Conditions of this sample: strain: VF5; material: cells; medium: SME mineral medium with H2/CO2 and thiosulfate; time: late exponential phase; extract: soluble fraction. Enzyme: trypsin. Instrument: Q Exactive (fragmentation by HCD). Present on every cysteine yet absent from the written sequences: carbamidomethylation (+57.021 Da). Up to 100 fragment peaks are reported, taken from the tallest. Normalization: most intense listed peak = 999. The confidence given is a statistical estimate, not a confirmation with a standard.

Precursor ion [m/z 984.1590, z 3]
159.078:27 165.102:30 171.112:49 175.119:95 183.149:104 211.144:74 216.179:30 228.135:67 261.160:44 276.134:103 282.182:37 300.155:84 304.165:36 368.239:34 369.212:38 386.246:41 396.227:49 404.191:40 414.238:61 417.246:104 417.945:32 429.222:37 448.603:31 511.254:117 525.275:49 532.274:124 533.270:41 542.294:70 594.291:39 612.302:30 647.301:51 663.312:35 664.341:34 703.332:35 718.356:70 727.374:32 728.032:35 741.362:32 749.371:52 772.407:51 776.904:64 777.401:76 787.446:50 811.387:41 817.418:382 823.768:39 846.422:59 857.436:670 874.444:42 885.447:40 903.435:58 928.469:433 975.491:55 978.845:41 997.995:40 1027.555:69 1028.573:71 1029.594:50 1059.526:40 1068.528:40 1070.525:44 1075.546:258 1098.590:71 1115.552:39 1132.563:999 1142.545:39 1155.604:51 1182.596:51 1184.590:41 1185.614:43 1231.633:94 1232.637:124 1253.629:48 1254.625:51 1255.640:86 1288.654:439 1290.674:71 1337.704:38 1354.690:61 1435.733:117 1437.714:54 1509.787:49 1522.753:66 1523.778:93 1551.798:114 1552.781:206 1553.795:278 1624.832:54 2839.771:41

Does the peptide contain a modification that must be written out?
No modifications to list.

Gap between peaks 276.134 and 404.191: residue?
Difference 128.057, in line with glutamine (Q) (residue mass 128.059).

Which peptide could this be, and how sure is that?
FQQKGEVPLANDTSFGVGFAPLDDLER
Confidence: 99%
Also possible: none found

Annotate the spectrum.
175.12 is y1 | 304.17 is y2 | 417.25 is y3 | 532.27 is y4 | 647.30 is y5 | 857.44 is y7 | 429.22 is y7(2+) | 928.47 is y8 | 1075.55 is y9 | 1132.56 is y10 | 1231.63 is y11 | 1288.65 is y12 | 1435.73 is y13 | 1522.75 is y14 | 276.13 is b2 | 404.19 is b3 | 718.36 is b6 | 817.42 is b7 | 1027.56 is b9 | 1098.59 is b10 | 664.34 is b12(2+) | 1115.55 is y10-NH3 | 749.37 is b14-H2O(2+) | 183.15 is internal PL-CO | 211.14 is internal PL | 282.18 is internal PLA | 396.23 is internal PLAN | 414.24 is internal KGEV | 511.25 is internal PLAND | 612.30 is internal PLANDT | 1232.64 is y11 M+1

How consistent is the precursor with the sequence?
That is an error of +1.5 ppm, since the calculated m/z is 984.1576.

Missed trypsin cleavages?
Missed after K4; count 1.

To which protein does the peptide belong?
Probable S-adenosylmethionine synthase (mat, O67275), residues 148 to 174.